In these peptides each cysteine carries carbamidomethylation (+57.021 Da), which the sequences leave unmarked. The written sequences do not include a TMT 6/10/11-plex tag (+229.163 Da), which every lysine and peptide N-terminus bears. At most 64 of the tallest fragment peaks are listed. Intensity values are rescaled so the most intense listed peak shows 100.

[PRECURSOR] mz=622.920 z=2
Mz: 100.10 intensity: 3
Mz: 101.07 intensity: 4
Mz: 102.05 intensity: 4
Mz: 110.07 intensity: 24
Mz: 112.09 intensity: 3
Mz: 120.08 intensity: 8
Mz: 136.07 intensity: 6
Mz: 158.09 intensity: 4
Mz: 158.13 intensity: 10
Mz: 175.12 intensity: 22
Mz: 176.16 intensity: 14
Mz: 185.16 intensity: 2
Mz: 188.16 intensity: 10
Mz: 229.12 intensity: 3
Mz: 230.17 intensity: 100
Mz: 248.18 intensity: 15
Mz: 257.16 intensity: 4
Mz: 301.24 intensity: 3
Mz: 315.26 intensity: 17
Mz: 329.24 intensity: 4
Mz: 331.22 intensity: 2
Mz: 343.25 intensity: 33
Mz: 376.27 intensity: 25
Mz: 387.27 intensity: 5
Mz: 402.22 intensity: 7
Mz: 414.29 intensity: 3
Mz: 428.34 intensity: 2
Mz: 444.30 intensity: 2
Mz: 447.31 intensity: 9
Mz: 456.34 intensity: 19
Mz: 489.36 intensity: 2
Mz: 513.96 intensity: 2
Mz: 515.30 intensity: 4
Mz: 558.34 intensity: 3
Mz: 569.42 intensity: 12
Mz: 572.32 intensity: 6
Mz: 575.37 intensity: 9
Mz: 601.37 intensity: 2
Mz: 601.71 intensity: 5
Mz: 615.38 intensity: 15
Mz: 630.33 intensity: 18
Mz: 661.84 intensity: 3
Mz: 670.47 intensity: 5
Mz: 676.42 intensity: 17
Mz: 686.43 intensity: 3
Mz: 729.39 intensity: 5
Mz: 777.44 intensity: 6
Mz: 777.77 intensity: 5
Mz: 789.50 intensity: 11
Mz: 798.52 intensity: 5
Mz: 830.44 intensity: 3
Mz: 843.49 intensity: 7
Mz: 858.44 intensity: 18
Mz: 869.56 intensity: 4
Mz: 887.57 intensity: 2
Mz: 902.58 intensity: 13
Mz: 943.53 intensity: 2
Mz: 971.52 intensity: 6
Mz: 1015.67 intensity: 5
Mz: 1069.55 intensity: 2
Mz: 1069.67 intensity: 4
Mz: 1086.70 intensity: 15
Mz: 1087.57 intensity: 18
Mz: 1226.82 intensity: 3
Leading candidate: LLLTQAK
Est. probability: 99%
Formula: C52[13C]8H107N11[15N]2O14; Monoisotopic mass: 1243.8270 Da; Bond coverage: 6 of 6; Neutral mass: 1243.825 Da; Order taken from the database: none
Annotation: {"101.07": "imm(Q)", "230.17": "whole tag", "315.26": "a1", "343.25": "b1", "376.27": "y1", "428.34": "a2", "447.31": "y2", "456.34": "b2", "558.34": "y3-NH3", "569.42": "b3", "575.37": "y3", "670.47": "b4", "676.42": "y4", "789.50": "y5", "798.52": "b5", "869.56": "b6", "902.58": "y6"}

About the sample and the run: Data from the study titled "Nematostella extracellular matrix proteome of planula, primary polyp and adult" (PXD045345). The analysed material came from Nematostella vectensis. Experimental condition: material: decellularized mesoglea (extracellular matrix). Peptides were generated by digestion with trypsin. The peptides were measured on Q Exactive.